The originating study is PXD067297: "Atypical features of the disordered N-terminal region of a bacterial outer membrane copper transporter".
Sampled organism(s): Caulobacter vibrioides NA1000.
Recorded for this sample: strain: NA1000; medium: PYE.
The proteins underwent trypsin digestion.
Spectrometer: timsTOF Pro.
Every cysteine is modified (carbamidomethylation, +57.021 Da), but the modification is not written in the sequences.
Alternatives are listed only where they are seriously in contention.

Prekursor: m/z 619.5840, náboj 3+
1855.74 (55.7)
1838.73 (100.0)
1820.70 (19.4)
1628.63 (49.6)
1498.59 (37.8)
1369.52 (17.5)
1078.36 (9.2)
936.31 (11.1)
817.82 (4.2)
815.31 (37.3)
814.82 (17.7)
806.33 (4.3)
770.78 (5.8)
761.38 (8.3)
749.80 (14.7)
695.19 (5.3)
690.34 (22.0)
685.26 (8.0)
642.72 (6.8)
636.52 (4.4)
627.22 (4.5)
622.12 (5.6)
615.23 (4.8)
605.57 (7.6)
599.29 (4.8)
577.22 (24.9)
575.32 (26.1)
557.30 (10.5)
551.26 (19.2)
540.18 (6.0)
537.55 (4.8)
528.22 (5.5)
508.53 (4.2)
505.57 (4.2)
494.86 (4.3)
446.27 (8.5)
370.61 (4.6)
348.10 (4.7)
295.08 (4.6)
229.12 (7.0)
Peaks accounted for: 1628.63 is y15, 575.32 is y5, 690.34 is y6, 814.82 is y15++, 1369.52 is y12, 557.30 is y5-H2O, 1078.36 is b10-H2O, 446.27 is y4, 761.38 is y7, 685.26 is y12++, 229.12 is b2
Call: EVMGATNPENADEGTIR and an iron(III) ion in place of three protons (+52.911 Da), position not fixed by the fragments (40%) or anything else (60%)
Precursor neutral mass: 1855.730 Da